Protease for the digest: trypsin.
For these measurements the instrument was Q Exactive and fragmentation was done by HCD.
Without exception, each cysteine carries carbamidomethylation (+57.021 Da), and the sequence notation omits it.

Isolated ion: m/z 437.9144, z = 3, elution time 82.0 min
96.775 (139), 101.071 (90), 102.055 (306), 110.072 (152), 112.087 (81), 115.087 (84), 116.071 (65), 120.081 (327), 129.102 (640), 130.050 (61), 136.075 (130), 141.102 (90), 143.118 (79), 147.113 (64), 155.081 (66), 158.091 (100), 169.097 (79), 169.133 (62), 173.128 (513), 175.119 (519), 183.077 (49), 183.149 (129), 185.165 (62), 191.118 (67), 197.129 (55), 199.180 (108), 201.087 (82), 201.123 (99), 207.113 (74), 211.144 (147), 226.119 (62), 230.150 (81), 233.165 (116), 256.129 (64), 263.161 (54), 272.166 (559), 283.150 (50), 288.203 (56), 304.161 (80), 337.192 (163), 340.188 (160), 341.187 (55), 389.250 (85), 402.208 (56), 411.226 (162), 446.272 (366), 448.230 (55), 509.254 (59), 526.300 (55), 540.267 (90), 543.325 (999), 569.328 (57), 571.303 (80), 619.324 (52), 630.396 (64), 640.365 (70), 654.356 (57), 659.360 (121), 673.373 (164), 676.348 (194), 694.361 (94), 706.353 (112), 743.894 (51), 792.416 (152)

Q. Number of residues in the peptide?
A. Its length is 12 residues.

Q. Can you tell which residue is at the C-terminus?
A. That is arginine (R).

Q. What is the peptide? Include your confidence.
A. TKPLEAEPGTIR
Confidence: near certain

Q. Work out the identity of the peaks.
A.
Imm-E	102.055
Imm-R-NH3	112.087
y1-NH3	158.091
y1	175.119
b2	230.150
int PGT	256.129
y5-H2O++	263.161
y5++	272.166
y2	288.203
int PLE	340.188
y3	389.250
int PLEA	411.226
y4	446.272
y5-NH3	526.300
int PLEAE	540.267
y5	543.325
b5	569.328
b6	640.365
y6-H2O	654.356

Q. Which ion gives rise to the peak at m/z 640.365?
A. The m/z 640.365 peak is b6, meaning the first 6 residues (TKPLEA), charge 1+.

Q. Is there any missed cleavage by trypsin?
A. There are none.

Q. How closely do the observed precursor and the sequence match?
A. A theoretical m/z of 437.9137 puts the error at +1.5 ppm.